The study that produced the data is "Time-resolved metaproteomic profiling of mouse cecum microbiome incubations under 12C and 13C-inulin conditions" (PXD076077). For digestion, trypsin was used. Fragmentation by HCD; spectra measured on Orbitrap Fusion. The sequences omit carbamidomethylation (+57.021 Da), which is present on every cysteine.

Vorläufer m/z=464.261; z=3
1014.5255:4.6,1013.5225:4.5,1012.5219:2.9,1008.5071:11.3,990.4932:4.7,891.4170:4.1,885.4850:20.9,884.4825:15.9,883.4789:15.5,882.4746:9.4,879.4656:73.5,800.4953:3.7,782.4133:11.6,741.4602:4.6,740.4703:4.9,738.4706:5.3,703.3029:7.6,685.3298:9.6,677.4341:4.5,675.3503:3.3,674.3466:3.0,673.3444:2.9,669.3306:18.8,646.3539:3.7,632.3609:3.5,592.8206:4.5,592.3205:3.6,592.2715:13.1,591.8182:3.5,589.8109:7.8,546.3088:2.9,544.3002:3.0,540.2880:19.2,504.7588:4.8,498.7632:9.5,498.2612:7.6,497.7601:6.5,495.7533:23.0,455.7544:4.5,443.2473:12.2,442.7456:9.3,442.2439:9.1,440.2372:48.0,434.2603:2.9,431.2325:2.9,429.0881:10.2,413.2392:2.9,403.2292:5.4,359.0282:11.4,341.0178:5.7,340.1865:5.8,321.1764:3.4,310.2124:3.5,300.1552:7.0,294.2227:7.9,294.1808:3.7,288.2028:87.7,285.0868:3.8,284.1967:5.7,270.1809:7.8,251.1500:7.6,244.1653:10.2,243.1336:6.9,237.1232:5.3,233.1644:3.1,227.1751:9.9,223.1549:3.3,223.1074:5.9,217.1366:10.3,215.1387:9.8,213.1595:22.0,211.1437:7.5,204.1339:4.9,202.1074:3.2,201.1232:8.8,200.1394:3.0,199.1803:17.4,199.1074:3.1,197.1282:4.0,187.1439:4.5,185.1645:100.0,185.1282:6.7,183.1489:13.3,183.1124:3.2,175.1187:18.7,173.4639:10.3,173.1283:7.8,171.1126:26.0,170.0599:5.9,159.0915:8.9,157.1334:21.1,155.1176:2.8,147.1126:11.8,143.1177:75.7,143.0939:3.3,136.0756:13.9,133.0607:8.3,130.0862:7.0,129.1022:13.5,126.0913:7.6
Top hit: VLGIEPLEHDIR (99%)
Theoretical neutral mass: 1389.7616 Da | Bonds covered: 11 of 11 | Precursor neutral mass: 1389.761 Da | Order not shown by the fragments: none
Peak identities: {"internal-LG-CO": 143.1177, "internal-LG": 171.1126, "y1": 175.1187, "internal-PL-CO": 183.1489, "a2": 185.1645, "internal-PL": 211.1437, "b2": 213.1595, "internal-IE-CO": 215.1387, "internal-IE": 243.1336, "b3": 270.1809, "internal-LGI": 284.1967, "y2": 288.2028, "internal-GIE": 300.1552, "internal-IEP": 340.1865, "y3": 403.2292, "internal-LGIE": 413.2392, "y7-H2O^2": 431.2325, "y7^2": 440.2372, "y8-H2O^2": 495.7533, "y8^2": 504.7588, "y4": 540.2880, "y10^2": 589.8109, "internal-PLEHD": 592.2715, "y11^2": 646.3539, "y5": 669.3306, "y6": 782.4133, "y7": 879.4656, "y8-H2O": 990.4932, "y8": 1008.5071}